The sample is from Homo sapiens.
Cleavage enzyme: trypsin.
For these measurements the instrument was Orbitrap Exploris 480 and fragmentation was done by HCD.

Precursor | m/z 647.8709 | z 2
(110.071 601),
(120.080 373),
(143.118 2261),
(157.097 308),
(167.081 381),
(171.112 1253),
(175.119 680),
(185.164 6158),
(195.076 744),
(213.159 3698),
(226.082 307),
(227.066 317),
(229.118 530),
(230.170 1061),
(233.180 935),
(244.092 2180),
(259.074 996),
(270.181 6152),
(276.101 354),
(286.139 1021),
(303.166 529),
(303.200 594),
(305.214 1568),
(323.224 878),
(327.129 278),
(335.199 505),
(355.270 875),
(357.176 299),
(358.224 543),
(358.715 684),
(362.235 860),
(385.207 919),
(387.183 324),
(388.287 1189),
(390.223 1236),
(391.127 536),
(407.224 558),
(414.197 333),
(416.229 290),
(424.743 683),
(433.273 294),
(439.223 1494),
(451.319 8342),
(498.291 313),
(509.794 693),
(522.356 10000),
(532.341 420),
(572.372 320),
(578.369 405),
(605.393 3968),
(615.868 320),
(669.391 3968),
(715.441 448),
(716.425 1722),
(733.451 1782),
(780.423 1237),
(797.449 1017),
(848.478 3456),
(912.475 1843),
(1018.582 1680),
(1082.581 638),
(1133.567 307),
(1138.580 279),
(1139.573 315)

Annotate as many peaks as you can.
451.319 y1 +K(tmtpro)
522.356 y2 +A
669.391 y3 +M(ox)
797.449 y4 +Q
912.475 y5 +D
1082.581 y7 +GL
213.159 b2 +IV
270.181 b3 +G
498.291 b5 +LD
605.393 y3-CH4SO
733.451 y4-CH4SO
780.423 y4-NH3
848.478 y5-CH4SO
1018.582 y7-CH4SO
185.164 a2
615.868 precursor-CH4SO++
143.118 int(GL-CO)
157.097 int(VG)
171.112 int(GL)
229.118 int(LD)
244.092 int(DQ)
276.101 int(QM(ox))
286.139 int(GLD)
357.176 int(LDQ)
385.207 int(VGLD)
391.127 int(DQM(ox))
414.197 int(GLDQ)
305.214 cleaved tag

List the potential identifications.
IVGLDQM(ox)AK(tmtpro) (prob. 99%)

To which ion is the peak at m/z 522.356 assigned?
The ion y2 gives the peak at m/z 522.356; it corresponds to the last 2 residues (AK), charge 1+.